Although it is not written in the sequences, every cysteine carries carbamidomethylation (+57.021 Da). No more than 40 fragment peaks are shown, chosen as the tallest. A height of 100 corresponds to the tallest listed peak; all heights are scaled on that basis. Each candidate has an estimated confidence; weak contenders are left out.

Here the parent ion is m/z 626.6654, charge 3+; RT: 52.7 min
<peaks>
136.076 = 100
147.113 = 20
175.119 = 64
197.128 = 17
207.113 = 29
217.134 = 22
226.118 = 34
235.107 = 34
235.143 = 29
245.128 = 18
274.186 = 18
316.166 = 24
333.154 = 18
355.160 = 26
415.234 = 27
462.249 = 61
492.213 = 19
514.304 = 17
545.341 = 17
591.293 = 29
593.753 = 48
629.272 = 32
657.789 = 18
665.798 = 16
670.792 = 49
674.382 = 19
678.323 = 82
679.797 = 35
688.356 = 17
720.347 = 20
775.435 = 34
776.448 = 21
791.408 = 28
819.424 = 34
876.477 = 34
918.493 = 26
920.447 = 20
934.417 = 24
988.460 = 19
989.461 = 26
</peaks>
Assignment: VPFAVVGSNMTTEVNGKK
ID confidence: 90%
Mods: none
Precursor mass error: +1.4 ppm
Matched intensity: 15%
Cleavages seen: 8 of 17
From protein: Septin-7 (DPMN_193082, A0A9D3Y618)
Neutral mass: 1876.974 Da
Order not shown by the fragments: V1-P2, F3-A4, V6-M10, V14-K17
Assigned peaks: {"y1": 147.113, "b2": 197.128, "b4": 415.234, "b5": 514.304, "y5": 545.341, "y6": 674.382, "y7": 775.435, "y8": 876.477}

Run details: The biological material was derived from Dreissena polymorpha. Enzyme: trypsin. The peptides were measured on Q Exactive.